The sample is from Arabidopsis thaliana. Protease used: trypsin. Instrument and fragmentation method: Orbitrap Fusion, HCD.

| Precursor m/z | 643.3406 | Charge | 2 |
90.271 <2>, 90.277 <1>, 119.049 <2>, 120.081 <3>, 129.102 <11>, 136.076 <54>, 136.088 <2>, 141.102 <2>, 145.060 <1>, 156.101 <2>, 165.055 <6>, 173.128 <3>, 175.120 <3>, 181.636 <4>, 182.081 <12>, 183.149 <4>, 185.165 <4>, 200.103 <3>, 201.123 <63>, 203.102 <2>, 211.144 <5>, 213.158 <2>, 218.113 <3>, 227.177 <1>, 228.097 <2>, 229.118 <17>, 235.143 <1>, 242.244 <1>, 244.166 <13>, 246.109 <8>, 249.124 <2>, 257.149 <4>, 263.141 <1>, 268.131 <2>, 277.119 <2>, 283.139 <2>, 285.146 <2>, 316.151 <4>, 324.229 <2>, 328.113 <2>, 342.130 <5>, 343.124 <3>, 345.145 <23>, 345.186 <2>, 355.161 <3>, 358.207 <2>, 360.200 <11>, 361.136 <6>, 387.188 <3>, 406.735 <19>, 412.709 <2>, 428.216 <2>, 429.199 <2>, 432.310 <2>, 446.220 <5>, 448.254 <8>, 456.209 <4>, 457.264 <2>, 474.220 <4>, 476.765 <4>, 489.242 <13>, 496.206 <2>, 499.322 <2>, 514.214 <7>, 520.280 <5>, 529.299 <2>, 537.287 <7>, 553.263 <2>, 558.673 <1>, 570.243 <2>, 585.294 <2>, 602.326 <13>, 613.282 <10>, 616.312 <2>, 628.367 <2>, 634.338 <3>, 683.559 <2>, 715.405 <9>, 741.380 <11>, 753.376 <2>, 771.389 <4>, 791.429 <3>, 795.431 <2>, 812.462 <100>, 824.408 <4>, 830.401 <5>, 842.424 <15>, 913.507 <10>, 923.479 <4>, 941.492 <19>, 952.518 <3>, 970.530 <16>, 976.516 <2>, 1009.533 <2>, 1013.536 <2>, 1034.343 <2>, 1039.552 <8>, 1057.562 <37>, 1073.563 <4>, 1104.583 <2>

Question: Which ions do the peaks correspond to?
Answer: 175.120 is y1 +R, 360.200 is y3 +GQ, 489.242 is y4 +E, 602.326 is y5 +I, 715.405 is y6 +L, 358.207 is y6^2, 812.462 is y7 +P, 406.735 is y7^2, 913.507 is y8 +T, 457.264 is y8^2, 970.530 is y9 +G, 1057.562 is y10 +S, 229.118 is b2 +DI, 316.151 is b3 +S, 474.220 is b5 +GT, 585.294 is y5-NH3, 795.431 is y7-NH3, 448.254 is y8-H2O^2, 952.518 is y9-H2O, 476.765 is y9-H2O^2, 1039.552 is y10-H2O, 520.280 is y10-H2O^2, 355.161 is b4-H2O, 456.209 is b5-H2O, 553.263 is b6-H2O, 201.123 is a2, 634.338 is precursor-H2O^2, 145.060 is int. SG, 183.149 is int. PL-CO, 211.144 is int. PL, 227.177 is int. LI, 228.097 is int. SGT-H2O, 246.109 is int. SGT, 324.229 is int. PLI, 428.216 is int. IEGQ

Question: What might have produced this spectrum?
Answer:
- DISGTPLIEGQR - 99%

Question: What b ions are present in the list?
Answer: b2, b3 and b5.

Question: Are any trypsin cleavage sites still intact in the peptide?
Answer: Count: 0.

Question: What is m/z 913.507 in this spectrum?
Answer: m/z 913.507 is labelled y8, which refers to the last 8 residues (TPLIEGQR), charge 1+.